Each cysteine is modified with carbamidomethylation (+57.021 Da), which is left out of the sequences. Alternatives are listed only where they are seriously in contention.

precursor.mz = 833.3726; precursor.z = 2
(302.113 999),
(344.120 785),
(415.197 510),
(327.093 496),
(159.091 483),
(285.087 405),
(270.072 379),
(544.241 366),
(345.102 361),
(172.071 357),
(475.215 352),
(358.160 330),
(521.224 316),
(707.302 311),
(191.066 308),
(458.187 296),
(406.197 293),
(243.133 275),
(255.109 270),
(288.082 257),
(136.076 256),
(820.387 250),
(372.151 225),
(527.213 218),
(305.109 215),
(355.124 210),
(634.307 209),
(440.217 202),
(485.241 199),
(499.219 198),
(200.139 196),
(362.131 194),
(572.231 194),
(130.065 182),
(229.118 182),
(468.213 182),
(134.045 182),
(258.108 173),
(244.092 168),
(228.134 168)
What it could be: {"WDLEYLQENIGNGD": "99%"}
Mods: none
Chemical formula: C73H104N18O27
Error: -0.7 ppm
Intensity explained: 74%
Backbone bonds with an ion: 10 of 13
Source protein: Hypoxia-inducible factor 1-alpha inhibitor (HIF1AN, Q9NWT6)
Protein positions: 76-89
Protein's organism: Homo sapiens
Measured neutral mass: 1664.731 Da
Order not fixed by the main ion series: W1-D2, Q7-N9
Ion assignments: b2 (302.11); y4-18 (344.12); b3 (415.20); W immonium (159.09); b4 (544.24); y4-17 (345.10); internal GN (172.07); y5 (475.22); internal DLE (358.16); internal DLEY (521.22); b5 (707.30); y2 (191.07); y5-17 (458.19); internal LEY (406.20); internal LE (243.13); y3-17 (288.08); Y immonium (136.08); b6 (820.39); internal QEN (372.15); y3 (305.11); internal NI-28 (200.14); y4 (362.13); y6-17 (572.23); internal DL (229.12); y1 (134.05); internal QE (258.11); internal EN (244.09); internal NI (228.13)

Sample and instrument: Sample source (organism): Homo sapiens. Acquired with HCD fragmentation.